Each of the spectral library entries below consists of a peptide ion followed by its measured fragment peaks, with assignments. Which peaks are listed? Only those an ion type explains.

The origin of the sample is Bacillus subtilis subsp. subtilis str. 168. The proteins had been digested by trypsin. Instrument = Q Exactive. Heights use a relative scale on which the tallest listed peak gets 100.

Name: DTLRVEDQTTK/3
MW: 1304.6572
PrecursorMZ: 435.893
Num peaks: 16
102.055 7 imm E
129.102 34 y1-H2O
130.087 23 y1-NH3
147.113 34 y1
189.087 56 a2
217.082 17 b2
248.161 21 y2
349.208 12 y3
406.205 17 b7-H2O 2+
460.239 15 y4-NH3
477.266 7 y4
592.294 12 y5
595.823 8 y10 2+
976.505 23 y8
1071.581 15 y9-H2O
1089.591 100 y9
ID confidence: firm, 99%